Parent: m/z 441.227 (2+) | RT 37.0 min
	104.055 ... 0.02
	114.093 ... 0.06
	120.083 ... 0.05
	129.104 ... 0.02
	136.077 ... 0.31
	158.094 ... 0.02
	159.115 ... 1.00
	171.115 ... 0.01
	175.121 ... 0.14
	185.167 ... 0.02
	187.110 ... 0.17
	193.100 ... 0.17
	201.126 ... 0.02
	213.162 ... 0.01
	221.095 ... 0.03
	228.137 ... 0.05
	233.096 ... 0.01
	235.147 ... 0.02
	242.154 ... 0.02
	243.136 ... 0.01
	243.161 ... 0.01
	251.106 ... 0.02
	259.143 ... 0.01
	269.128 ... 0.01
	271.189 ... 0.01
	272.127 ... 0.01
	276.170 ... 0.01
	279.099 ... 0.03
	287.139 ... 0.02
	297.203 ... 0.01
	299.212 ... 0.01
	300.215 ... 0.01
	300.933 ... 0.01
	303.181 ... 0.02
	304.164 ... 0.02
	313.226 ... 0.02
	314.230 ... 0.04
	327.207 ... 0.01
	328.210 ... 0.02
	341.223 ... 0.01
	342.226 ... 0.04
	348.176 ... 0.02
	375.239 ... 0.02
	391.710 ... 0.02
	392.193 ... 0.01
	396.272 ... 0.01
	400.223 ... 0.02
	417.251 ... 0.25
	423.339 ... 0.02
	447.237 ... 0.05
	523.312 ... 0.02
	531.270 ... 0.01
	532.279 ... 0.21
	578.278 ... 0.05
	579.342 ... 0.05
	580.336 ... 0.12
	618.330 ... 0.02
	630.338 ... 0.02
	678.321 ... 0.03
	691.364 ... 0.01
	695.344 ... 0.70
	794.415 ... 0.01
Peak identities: {"y1+": 175.121, "y2+": 304.164, "y3+": 417.251, "y4+": 532.279, "y5+": 695.344, "y5++": 348.176, "y6+": 794.415, "b2+": 187.110, "y1-NH3+": 158.094, "y2-NH3+": 287.139, "y3-NH3+": 400.223, "y5-NH3+": 678.321, "a2+": 159.115, "int LE": 243.136, "int YD-CO": 251.106, "int YD": 279.099, "imm(Y)": 136.077}
Proposed sequence: SVYDLER - 99%
PTMs: none
Intensity explained: 71%
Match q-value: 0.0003
Precursor neutral mass: 880.439 Da
Order not fixed by the main ion series: none
Likely co-fragmented peptide: MKDGVVIMNASR, charge 3, m/z 440.90; its peaks: y4+ 447.237, b5+ 531.270, y5+ 578.278, b6+ 630.338, y6+ 691.364

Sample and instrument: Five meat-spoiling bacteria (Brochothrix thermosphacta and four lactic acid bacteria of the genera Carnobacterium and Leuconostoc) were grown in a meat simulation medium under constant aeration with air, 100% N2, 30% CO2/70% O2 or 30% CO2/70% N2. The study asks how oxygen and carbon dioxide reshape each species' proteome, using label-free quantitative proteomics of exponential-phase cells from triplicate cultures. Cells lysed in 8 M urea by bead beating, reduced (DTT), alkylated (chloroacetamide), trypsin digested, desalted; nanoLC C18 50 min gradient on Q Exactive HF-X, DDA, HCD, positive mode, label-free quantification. Conditions of this sample: material: bacterial cells; medium: meat simulation medium; time: exponential growth phase. For digestion, trypsin was used. MS2 spectra: HCD, acquired on Q Exactive HF-X.